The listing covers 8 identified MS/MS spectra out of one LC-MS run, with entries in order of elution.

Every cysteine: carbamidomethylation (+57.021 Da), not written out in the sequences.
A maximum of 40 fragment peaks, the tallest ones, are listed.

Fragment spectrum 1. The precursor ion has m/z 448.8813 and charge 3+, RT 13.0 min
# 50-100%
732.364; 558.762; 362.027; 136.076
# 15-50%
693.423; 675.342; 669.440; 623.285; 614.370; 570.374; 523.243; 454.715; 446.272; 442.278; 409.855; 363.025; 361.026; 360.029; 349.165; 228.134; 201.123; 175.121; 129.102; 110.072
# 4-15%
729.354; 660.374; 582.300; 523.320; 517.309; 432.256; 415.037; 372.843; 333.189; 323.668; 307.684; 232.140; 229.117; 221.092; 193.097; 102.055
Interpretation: VEAHFDREEGR
Probability correct: 0.99
Monoisotopic mass: 1343.6218 Da
Bonds covered: 7 of 10
Source protein: Acyl-coenzyme A thioesterase THEM4 (FRAAL4782, Q0RGG4)
Protein positions: 149-159
Assigned peaks:
mz,ion
102.06,Imm-E
110.07,Imm-H
175.12,y(1)
201.12,a(2)
229.12,b(2)
232.14,y(2)
323.67,y(5)²⁺
349.17,y(8)³⁺
372.84,y(9)³⁺
454.72,y(7)²⁺
523.24,y(8)²⁺
558.76,y(9)²⁺
623.29,y(10)²⁺

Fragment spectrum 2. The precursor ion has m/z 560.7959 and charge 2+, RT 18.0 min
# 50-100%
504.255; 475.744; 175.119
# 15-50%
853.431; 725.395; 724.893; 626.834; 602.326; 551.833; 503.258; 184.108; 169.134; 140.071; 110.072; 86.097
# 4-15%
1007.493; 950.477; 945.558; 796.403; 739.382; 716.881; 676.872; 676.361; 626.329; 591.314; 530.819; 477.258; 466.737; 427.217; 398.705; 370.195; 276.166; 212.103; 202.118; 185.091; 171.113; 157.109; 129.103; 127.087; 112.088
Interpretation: LGPGGHVNVDR
Probability correct: 0.99
Monoisotopic mass: 1119.5785 Da
Bonds covered: 8 of 10
Source protein: NAD(P)H dehydrogenase (quinone) (FRAAL1206, Q0RRF1)
Protein positions: 309-319
Assigned peaks:
mz,ion
86.10,Imm-L/I
110.07,Imm-H
112.09,Imm-R-NH3
157.11,y(1)-H2O
171.11,b(2)
175.12,y(1)
212.10,int. GPG
370.20,y(6)²⁺
398.71,y(7)²⁺
427.22,y(8)²⁺
466.74,y(9)-H2O²⁺
475.74,y(9)²⁺
503.26,y(4)
504.26,y(10)²⁺
602.33,y(5)
739.38,y(6)
796.40,y(7)
853.43,y(8)
950.48,y(9)
1007.49,y(10)

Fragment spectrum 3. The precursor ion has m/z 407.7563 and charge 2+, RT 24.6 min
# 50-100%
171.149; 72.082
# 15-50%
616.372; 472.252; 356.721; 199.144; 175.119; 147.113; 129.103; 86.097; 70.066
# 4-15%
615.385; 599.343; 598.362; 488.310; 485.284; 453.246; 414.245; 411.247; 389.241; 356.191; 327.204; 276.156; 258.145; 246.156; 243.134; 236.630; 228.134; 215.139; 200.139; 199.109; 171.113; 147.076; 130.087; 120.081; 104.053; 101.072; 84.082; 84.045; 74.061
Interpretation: VVQVLEK
Probability correct: 0.99
Monoisotopic mass: 813.4960 Da
Bonds covered: 5 of 6
Source protein: Small ribosomal subunit protein uS17 (rpsQ, Q0RRR2)
Protein positions: 97-103
Assigned peaks:
mz,ion
72.08,Imm-V
84.05,Imm-E-H2O
84.08,Imm-K-NH3
86.10,Imm-L/I
101.07,Imm-Q
129.10,y(1)-H2O
130.09,y(1)-NH3
147.11,y(1)
171.15,a(2)
199.14,b(2)
200.14,int. VQ-CO
215.14,int. LE-CO
228.13,int. VQ
243.13,int. LE
258.15,y(2)-H2O
276.16,y(2)
327.20,b(3)
389.24,y(3)
488.31,y(4)
598.36,y(5)-H2O
599.34,y(5)-NH3
616.37,y(5)

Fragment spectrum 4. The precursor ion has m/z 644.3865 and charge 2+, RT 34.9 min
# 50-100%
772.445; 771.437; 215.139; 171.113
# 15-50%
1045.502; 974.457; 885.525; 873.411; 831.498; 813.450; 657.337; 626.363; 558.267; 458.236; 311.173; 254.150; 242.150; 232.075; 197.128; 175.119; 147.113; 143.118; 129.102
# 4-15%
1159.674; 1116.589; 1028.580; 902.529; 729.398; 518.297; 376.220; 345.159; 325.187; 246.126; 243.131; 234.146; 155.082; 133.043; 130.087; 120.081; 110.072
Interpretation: KGSLASGLVSAGLK
Probability correct: 0.90
Monoisotopic mass: 1286.7558 Da
Bonds covered: 5 of 13
Source protein: FAD-binding PCMH-type domain-containing protein (FRAAL2801, Q0RM07)
Protein positions: 349-362
Assigned peaks:
mz,ion
129.10,y(1)-H2O
130.09,y(1)-NH3
147.11,y(1)
831.50,y(9)
902.53,y(10)
1028.58,b(12)
1159.67,y(13)
Apparently also in the isolation window: AVACLPGVAATQK (2+), giving b(2) 171.11, b(3) 242.15, y(3) 376.22, y(5) 518.30, y(8) 771.44

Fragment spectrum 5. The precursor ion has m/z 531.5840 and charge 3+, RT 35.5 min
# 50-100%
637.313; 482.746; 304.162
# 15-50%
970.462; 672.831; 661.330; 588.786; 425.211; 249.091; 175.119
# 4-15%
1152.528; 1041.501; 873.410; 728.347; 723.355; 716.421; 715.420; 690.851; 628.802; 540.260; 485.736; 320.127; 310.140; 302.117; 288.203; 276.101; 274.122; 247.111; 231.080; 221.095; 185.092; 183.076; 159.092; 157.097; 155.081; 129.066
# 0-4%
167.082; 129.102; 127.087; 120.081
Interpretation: M(ox)TAPPDLREFDER
Probability correct: 0.99
Monoisotopic mass: 1591.7301 Da
Bonds covered: 8 of 12
Source protein: ATP-dependent protease, Hsp 100, part of multi-chaperone system with DnaK, DnaJ, and GrpE (clpB, Q0RB85)
Protein positions: 412-424
Assigned peaks:
mz,ion
120.08,Imm-F
175.12,y(1)
185.09,b(2)-CH4SO
221.10,a(2)
231.08,b(2)-H2O
249.09,b(2)
302.12,b(3)-H2O
304.16,y(2)
310.14,int. PPD
320.13,b(3)
425.21,y(10)³⁺
482.75,y(7)²⁺
540.26,y(8)²⁺
588.79,y(9)²⁺
628.80,y(10)-NH3²⁺
637.31,y(10)²⁺
672.83,y(11)²⁺
723.36,y(12)²⁺

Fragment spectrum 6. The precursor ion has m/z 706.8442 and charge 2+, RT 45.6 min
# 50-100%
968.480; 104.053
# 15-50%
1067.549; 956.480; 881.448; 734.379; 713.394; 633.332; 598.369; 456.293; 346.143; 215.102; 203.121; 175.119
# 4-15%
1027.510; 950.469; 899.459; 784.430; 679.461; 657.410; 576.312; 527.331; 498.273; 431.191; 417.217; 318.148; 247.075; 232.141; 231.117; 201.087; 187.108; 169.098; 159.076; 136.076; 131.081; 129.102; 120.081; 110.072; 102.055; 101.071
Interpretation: VDMVSFTGSTGVGR
Probability correct: 0.99
Monoisotopic mass: 1411.6766 Da
Bonds covered: 9 of 13
Source protein: Aldehyde dehydrogenase (FRAAL3552, Q0RJW5)
Protein positions: 240-253
Assigned peaks:
mz,ion
104.05,Imm-M
120.08,Imm-F
131.08,int. TG-CO
159.08,int. TG
175.12,y(1)
187.11,a(2)
203.12,int. MV-CO
215.10,b(2)
231.12,int. MV
232.14,y(2)
247.08,int. DM
318.15,a(3)
346.14,b(3)
576.31,y(6)
633.33,y(7)
734.38,y(8)
881.45,y(9)
950.47,y(10)-H2O
968.48,y(10)
1067.55,y(11)

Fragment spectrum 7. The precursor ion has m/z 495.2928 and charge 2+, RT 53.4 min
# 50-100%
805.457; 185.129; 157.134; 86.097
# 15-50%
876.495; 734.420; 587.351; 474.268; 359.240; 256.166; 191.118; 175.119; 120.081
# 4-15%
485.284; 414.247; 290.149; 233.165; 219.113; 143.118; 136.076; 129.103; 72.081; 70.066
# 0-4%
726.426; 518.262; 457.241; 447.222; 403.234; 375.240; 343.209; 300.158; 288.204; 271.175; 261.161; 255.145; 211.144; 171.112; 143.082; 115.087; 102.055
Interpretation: LAAFLDAIR
Probability correct: 0.99
Monoisotopic mass: 988.5706 Da
Bonds covered: 8 of 8
Source protein: Helicase (FRAAL0248, Q0RU19)
Protein positions: 156-164
Assigned peaks:
mz,ion
86.10,Imm-L/I
115.09,int. AA-CO
120.08,Imm-F
143.08,int. AA
157.13,a(2)
175.12,y(1)
185.13,b(2)
191.12,int. AF-CO
219.11,int. AF
233.17,int. FL-CO
256.17,b(3)
261.16,int. FL
271.18,y(2)-NH3
288.20,y(2)
290.15,int. AAF
300.16,int. LDA
359.24,y(3)
375.24,a(4)
403.23,b(4)
447.22,int. AFLD
457.24,y(4)-NH3
474.27,y(4)
587.35,y(5)
734.42,y(6)
805.46,y(7)
876.50,y(8)

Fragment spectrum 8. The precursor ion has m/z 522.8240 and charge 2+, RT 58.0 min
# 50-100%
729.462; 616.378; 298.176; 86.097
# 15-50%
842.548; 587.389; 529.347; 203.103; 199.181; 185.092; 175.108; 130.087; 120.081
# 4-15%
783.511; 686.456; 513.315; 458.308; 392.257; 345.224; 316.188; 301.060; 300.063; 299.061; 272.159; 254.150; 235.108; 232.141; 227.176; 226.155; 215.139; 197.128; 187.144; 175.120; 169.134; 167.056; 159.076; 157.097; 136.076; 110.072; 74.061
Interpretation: TTLLSALLGR
Probability correct: 0.99
Monoisotopic mass: 1043.6339 Da
Bonds covered: 8 of 9
Source protein: ABC transporter ATP-binding protein (FRAAL4220, Q0RI10)
Protein positions: 390-399
Assigned peaks:
mz,ion
74.06,a(1)
86.10,Imm-L/I
159.08,int. SA
175.11,a(2)
175.12,y(1)
185.09,b(2)-H2O
187.14,int. TL-CO
197.13,int. TL-H2O
199.18,int. LL-CO
203.10,b(2)
215.14,int. TL
227.18,int. LL
232.14,y(2)
254.15,int. LSA-H2O
272.16,int. LSA
298.18,b(3)-H2O
316.19,b(3)
345.22,y(3)
458.31,y(4)
529.35,y(5)
616.38,y(6)
729.46,y(7)
842.55,y(8)

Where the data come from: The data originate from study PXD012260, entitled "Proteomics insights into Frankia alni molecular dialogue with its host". Sample origin: Frankia alni ACN14a. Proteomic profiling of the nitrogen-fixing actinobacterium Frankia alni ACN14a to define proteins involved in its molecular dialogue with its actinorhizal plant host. Sample conditions: strain: ACN14a. Digestion of the proteins employed trypsin. The instrument used was Q Exactive.